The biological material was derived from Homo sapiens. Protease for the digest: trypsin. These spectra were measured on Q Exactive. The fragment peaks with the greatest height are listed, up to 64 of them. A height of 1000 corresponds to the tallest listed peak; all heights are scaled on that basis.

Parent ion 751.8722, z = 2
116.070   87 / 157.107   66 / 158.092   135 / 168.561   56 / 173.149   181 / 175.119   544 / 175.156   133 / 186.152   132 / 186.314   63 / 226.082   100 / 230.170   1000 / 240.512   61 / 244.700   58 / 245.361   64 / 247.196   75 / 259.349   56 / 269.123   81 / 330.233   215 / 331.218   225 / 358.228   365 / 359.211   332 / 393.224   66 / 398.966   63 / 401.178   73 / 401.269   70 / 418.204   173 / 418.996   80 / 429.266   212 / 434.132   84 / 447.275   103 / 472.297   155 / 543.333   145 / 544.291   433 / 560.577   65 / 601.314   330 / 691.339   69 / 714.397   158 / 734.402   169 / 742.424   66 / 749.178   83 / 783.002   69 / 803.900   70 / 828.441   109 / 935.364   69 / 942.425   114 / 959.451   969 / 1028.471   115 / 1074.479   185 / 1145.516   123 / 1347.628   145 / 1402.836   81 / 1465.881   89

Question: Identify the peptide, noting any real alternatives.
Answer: (tmt)-QAN(deam)GLNQENER (0.99)

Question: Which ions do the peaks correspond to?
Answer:
157.107  y1-H2O
158.092  y1-NH3
175.119  y1
230.170  whole tag
330.233  a1
358.228  b1
401.178  y3-NH3
401.269  a2
418.204  y3
429.266  b2
544.291  b3
601.314  b4
714.397  b5
828.441  b6
942.425  y8-NH3
959.451  y8
1074.479  y9
1145.516  y10

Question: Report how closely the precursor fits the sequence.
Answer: Referenced to the computed m/z of 751.8735, the error is -1.7 ppm.